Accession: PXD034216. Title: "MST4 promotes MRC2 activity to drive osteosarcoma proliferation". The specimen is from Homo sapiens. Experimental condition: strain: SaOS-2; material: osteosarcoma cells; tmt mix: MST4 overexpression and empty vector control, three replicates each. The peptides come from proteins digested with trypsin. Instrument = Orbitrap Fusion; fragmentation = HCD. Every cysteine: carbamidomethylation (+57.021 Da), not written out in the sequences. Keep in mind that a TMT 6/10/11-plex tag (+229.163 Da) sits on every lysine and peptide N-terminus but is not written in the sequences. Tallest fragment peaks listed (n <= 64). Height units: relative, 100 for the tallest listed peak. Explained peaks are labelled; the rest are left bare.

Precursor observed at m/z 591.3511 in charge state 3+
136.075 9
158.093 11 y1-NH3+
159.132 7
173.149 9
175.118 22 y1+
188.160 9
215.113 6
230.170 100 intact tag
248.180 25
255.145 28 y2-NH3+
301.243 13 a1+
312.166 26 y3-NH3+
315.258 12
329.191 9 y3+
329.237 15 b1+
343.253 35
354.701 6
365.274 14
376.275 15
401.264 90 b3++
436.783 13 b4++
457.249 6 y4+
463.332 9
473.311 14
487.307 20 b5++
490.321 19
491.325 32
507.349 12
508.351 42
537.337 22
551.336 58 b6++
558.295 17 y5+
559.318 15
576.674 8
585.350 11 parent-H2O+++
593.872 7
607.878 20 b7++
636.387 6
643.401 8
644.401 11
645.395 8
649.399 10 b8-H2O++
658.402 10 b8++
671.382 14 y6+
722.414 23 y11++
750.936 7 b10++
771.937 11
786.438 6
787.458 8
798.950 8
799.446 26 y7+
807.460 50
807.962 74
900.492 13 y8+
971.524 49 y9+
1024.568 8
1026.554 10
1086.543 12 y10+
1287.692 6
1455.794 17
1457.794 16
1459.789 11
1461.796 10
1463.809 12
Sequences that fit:
1) VKDATQITQGPR [0.99]
Modifications: only the fixed ones
Calculated mass: 1771.0358 Da
Precursor mass error: -2.4 ppm
Intensity explained: 51%
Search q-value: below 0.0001
From protein: Neural cell adhesion molecule L1 (L1CAM, P32004)
Protein positions: 514-525
Order taken from the database: none